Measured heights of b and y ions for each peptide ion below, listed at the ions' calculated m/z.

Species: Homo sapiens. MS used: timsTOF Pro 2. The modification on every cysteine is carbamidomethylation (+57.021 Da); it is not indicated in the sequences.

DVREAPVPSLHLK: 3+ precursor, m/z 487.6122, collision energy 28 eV
[215.1026,23%] b2
[260.1969,8%] y2
[286.1454,20%] b5++
[334.6718,48%] b6++
[347.7159,21%] y6++
[371.2037,24%] b3
[397.2502,16%] y7++
[397.2558,16%] y3
[445.7766,22%] y8++
[500.2463,25%] b4
[510.3398,21%] y4
[571.2834,91%] b5
[597.3719,26%] y5
[668.3362,8%] b6
[694.4246,100%] y6
[767.4046,22%] b7
[793.4930,10%] y7
[864.4574,3%] b8
[1064.5735,12%] b10

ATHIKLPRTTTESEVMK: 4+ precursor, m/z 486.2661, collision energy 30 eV
[278.1533,45%] y2
[310.1510,100%] b3
[377.2217,56%] y3
[423.2350,52%] b4
[459.2876,67%] b8++
[506.2643,51%] y4
[551.3300,10%] b5
[560.3353,74%] b10++
[593.2963,66%] y5
[610.8591,42%] b11++
[639.8215,45%] y11++
[664.4141,27%] b6
[675.3804,48%] b12++
[718.8964,50%] b13++
[722.3389,27%] y6
[760.4111,63%] y13++
[816.9531,66%] y14++
[823.3866,51%] y7
[898.4722,54%] b16++
[924.4343,40%] y8

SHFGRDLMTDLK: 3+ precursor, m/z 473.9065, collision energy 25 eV
[225.0982,42%] b2
[260.1969,29%] y2
[350.6617,15%] b6++
[372.1666,15%] b3
[375.2238,14%] y3
[407.2037,17%] b7++
[472.7240,9%] b8++
[476.2715,12%] y4
[523.2478,18%] b9++
[524.7764,17%] y9++
[580.7613,100%] b10++
[585.2892,15%] b5
[598.3106,80%] y10++
[607.3120,13%] y5
[637.3033,13%] b11++
[666.8401,24%] y11++
[700.3162,10%] b6
[720.3961,10%] y6
[813.4002,24%] b7
[835.4230,6%] y7
[944.4407,9%] b8
[1045.4884,11%] b9
[1048.5455,11%] y9
[1160.5153,28%] b10

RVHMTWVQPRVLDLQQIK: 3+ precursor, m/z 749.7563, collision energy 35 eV
[625.3239,27%] b5
[629.3981,24%] y5
[752.4219,64%] b12++
[809.9354,37%] b13++
[930.5067,45%] b15++
[994.5360,100%] b16++
[1038.5302,36%] b8
[1135.5829,42%] b9

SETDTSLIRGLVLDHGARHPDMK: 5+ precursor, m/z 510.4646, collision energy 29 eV
[217.0819,38%] b2
[278.1533,61%] y2
[392.2001,78%] y6++
[456.2294,66%] y8++
[490.2330,37%] y4
[524.7589,100%] y9++
[582.2723,79%] y10++
[587.3091,48%] b11++
[621.2362,26%] b6
[627.2919,49%] y5
[638.8144,86%] y11++
[688.3486,20%] y12++
[854.4301,33%] y7
[911.4516,52%] y8
[964.5360,23%] y17++
[1008.0520,5%] y18++
[1048.5105,41%] y9
[1163.5375,36%] y10

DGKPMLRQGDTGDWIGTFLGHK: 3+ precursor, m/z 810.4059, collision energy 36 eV
[284.1717,68%] y2
[301.1506,59%] b3
[549.7717,74%] b10++
[600.2955,100%] b11++
[666.3408,36%] y12++
[686.3197,88%] b13++
[702.3933,41%] y6
[723.8542,59%] y13++
[759.4148,78%] y7
[835.9014,54%] b15++
[864.4121,50%] b16++
[872.4988,38%] y8
[926.4877,10%] b8
[983.5091,40%] b9
[1016.5071,55%] y18++
[1058.5781,31%] y9
[1065.0334,76%] y19++
[1073.5229,55%] b20++
[1098.5360,48%] b10
[1142.0524,100%] b21++
[1331.6743,45%] y12
[1371.6322,35%] b13

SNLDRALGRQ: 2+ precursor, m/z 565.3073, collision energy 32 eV
[303.1775,100%] y2
[315.1663,43%] b3
[360.1990,51%] y3
[430.1932,46%] b4
[473.2831,57%] y4
[544.3202,55%] y5
[586.2944,72%] b5
[657.3315,68%] b6
[770.4155,55%] b7
[827.4370,84%] b8

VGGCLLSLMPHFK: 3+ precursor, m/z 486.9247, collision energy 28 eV
[294.1812,100%] y2
[374.1493,33%] b4
[431.2401,62%] y3
[487.2333,57%] b5
[528.2929,81%] y4
[600.3174,11%] b6
[651.8385,39%] y11++
[659.3334,75%] y5
[680.3492,48%] y12++
[687.3494,49%] b7
[772.4174,51%] y6
[800.4335,34%] b8
[859.4495,61%] y7
[931.4740,41%] b9
[972.5335,71%] y8
[1085.6176,21%] y9